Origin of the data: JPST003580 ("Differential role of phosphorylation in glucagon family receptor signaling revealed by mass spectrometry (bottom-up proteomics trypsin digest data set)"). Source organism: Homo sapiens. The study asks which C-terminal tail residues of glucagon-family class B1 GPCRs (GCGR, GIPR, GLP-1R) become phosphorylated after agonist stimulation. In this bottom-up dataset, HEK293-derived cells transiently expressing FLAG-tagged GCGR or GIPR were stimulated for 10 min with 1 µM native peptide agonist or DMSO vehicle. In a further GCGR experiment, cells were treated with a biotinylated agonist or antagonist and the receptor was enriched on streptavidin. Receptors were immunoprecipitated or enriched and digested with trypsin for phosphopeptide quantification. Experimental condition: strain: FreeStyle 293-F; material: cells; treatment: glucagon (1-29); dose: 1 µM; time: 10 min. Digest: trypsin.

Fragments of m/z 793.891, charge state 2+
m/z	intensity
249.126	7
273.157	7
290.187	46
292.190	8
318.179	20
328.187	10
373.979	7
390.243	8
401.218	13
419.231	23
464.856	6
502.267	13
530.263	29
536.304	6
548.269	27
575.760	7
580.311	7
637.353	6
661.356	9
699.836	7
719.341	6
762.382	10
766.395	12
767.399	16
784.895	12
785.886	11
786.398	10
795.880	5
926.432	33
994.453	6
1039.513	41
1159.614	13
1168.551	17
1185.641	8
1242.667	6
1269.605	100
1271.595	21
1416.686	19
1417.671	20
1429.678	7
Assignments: 536.30 y4, 637.35 y5 +T, 766.40 y6 +E, 926.43 y7 +C[Carbamidomethyl], 1039.51 y8 +L, 1168.55 y9 +E, 1269.61 y10 +T, 1416.69 y11 +F, 318.18 b2 +[Carbamidomethyl]-IF, 419.23 b3 +T, 548.27 b4 +E, 661.36 b5 +L, 699.84 y11-18(2+), 401.22 b3-18, 530.26 b4-18, 290.19 a2, 784.90 p-18(2+)
Suggested sequence: [Carbamidomethyl]-IFTELC[Carbamidomethyl]ETFLEK (confidence 0.85)
Chemical formula: C72H111N15O23S
Monoisotopic mass: 1585.7698 Da
Share of listed intensity explained: 66%
Cleavages seen: 8 of 11
Taxon: Homo sapiens
Residues the ladder does not order: F9-K12